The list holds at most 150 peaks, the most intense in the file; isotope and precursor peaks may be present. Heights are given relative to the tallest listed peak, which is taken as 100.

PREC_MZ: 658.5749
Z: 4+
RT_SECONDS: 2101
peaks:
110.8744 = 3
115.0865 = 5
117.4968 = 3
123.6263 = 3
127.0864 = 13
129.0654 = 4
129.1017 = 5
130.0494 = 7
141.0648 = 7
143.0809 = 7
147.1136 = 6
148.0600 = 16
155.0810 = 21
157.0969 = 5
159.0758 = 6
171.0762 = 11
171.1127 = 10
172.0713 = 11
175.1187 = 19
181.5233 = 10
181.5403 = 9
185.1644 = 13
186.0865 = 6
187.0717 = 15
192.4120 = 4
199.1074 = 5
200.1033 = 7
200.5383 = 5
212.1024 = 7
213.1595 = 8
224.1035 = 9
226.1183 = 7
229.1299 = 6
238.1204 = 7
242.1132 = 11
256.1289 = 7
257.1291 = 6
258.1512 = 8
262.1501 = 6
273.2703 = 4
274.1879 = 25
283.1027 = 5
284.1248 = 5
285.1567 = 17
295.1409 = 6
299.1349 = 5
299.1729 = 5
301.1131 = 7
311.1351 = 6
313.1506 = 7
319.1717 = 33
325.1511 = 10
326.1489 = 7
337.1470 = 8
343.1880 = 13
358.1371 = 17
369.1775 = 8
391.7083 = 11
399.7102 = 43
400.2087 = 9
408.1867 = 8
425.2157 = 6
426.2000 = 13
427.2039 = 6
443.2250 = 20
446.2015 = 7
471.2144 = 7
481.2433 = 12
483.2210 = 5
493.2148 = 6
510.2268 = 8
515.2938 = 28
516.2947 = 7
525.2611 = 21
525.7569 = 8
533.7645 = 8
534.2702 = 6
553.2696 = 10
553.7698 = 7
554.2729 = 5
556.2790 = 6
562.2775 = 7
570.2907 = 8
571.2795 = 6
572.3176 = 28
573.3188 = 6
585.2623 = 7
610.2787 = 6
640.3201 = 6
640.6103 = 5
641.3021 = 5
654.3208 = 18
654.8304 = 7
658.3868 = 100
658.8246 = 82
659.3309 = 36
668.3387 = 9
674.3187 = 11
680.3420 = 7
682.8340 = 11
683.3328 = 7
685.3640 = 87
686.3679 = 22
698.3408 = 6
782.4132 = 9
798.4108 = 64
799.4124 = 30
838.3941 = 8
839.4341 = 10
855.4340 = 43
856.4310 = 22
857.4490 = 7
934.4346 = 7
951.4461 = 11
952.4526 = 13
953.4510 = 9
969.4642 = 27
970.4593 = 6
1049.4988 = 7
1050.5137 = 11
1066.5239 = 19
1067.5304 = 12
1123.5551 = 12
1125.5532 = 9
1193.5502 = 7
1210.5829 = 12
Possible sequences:
  GENGIVGPTGSVGAAGPSGPNGP(ox)P(ox)GPVGSR	leaning, 70%
Observed mass: 2630.270 Da
Fragment annotation: internal-AA-CO (115.0865); internal-GP-CO (127.0864); internal-GA (129.0654); internal-VG-CO (129.1017); internal-AA (143.0809); internal-GP (155.0810); internal-VG (157.0969); a2+ (159.0758); internal-GP(ox) (171.0762); internal-GI (171.1127); internal-NG (172.0713); y1+ (175.1187); internal-IV-CO (185.1644); b2+ (187.0717); internal-PT (199.1074); internal-GAA (200.1033); internal-PN (212.1024); internal-IV (213.1595); internal-GPS-H2O (224.1035); internal-AGP (226.1183); internal-GPT-H2O (238.1204); internal-GPS (242.1132); internal-GPT (256.1289); y5++ (258.1512); y2+ (262.1501); b3-H2O+ (283.1027); internal-GP(ox)P(ox) (284.1248); internal-NGI (285.1567); internal-GPSG (299.1349); internal-VGAA (299.1729); b3+ (301.1131); internal-GPTG (313.1506); y3+ (319.1717); internal-GPNG (326.1489); y7++ (343.1880); b4+ (358.1371); y8++ (399.7102); y8++ isotope (400.2087); a5+ (443.2250); b5+ (471.2144); y5+ (515.2938); y5+ isotope (516.2947); y11-NH3++ (525.2611); y11++ (533.7645); y11++ isotope (534.2702); b6-NH3+ (553.2696); b6-NH3+ isotope (554.2729); y12++ (562.2775); b6+ (570.2907); y6+ (572.3176); y6+ isotope (573.3188); b7-NH3+ (610.2787); y14++ (654.3208); y7-NH3+ (668.3387); y15-NH3++ (674.3187); y15++ (682.8340); y15++ isotope (683.3328); y7+ (685.3640); y7+ isotope (686.3679); y8+ (798.4108); y8+ isotope (799.4124); y9-NH3+ (838.3941); y9+ (855.4340); y9+ isotope (856.4310); b11-H2O+ (951.4461); b11-NH3+ (952.4526); b11-NH3+ isotope (953.4510); b11+ (969.4642); b11+ isotope (970.4593); y11-NH3+ (1049.4988); b12-H2O+ (1050.5137); y11+ (1066.5239); y11+ isotope (1067.5304); y12+ (1123.5551); b13+ (1125.5532); y13-NH3+ (1193.5502); y13+ (1210.5829)

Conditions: The origin of the sample is Mus musculus. Proteins were subjected to digestion with trypsin. Fragmentation was carried out by HCD, with LTQ Orbitrap Elite as the instrument.